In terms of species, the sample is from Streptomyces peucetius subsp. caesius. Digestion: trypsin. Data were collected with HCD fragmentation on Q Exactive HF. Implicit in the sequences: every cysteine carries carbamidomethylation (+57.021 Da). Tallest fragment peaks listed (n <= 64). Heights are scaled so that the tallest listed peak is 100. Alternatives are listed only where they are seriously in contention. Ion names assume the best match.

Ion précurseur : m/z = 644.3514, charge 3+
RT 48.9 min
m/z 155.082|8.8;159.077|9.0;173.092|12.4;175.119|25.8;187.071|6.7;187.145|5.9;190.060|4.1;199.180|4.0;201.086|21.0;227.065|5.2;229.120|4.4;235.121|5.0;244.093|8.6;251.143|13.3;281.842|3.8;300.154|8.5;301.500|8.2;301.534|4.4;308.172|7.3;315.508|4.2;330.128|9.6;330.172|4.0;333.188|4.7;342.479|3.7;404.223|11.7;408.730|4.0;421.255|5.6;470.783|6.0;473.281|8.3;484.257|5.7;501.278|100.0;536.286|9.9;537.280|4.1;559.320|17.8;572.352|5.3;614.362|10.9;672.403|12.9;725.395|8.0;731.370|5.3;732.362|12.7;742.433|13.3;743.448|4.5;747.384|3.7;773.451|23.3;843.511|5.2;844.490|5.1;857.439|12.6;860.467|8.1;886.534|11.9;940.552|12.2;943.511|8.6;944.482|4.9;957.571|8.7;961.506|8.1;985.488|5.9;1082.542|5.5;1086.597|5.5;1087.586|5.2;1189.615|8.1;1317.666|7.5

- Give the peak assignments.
  155.082 internal-PG; 159.077 a2; 175.119 y1; 187.071 b2; 229.120 internal-LD; 244.093 internal-DQ; 251.143 y5++; 300.154 b3; 308.172 b6-H2O++; 333.188 y3; 404.223 y4; 421.255 internal-ALVH; 484.257 y5-NH3; 501.278 y5; 536.286 b5; 614.362 y6; 725.395 y7-NH3; 742.433 y7; 747.384 b8; 857.439 y8; 860.467 b9; 943.511 b10-H2O; 961.506 b10; 1189.615 b12; 1317.666 b13

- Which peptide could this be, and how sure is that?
  DALVHPGGLTLDQLPAGTR
Probability correct: 99%
Further peaks fit a co-eluting peptide: AEEALTLGLVDR (2+, m/z 643.85): 201.086 b2; 330.128 b3; 559.320 y5; 672.403 y6; 773.451 y7; 886.534 y8; 957.571 y9